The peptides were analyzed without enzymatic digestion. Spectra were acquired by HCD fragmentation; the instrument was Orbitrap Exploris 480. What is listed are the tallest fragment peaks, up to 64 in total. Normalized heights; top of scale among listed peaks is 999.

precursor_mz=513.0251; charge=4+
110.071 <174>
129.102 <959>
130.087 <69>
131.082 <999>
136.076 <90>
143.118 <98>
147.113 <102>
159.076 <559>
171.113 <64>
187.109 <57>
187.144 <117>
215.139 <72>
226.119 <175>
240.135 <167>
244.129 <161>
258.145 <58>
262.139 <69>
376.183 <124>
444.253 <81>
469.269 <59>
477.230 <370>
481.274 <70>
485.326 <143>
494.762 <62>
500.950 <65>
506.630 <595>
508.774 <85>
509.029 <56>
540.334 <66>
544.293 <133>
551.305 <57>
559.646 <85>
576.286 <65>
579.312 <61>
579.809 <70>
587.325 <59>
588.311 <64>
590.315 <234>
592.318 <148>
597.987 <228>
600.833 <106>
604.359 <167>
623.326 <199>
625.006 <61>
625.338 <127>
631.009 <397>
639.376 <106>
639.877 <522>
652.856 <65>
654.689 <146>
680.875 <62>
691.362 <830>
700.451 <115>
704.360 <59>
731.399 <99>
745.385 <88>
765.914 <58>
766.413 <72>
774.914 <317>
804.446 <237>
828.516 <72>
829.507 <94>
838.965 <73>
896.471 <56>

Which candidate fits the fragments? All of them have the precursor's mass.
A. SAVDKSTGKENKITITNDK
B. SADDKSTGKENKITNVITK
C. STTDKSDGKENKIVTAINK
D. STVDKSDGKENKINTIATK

SAVDKSTGKENKITITNDK, candidate A. Matches (b and y ions) = 20 for A, 4 for B, 4 for C and 2 for D.

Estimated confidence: near certain, 99%
Fragment ions:
147.113  y1
262.139  y2
376.183  y3
477.230  y4
590.315  y5
691.362  y6
804.446  y7
588.311  y10²⁺
680.875  y12²⁺
731.399  y13²⁺
774.914  y14²⁺
838.965  y15²⁺
559.646  y15³⁺
896.471  y16²⁺
597.987  y16³⁺
631.009  y17³⁺
654.689  y18³⁺
159.076  b2
258.145  b3
623.326  b12²⁺
129.102  y1-H2O
130.087  y1-NH3
244.129  y2-H2O
579.312  y10-H2O²⁺
579.809  y10-NH3²⁺
765.914  y14-H2O²⁺
240.135  b3-H2O
131.082  a2
508.774  p-NH3⁴⁺
143.118  int. AV-CO
171.113  int. AV
187.144  int. IT-CO
215.139  int. IT
509.029  p-NH3⁴⁺ M+1
766.413  y14-H2O²⁺ M+1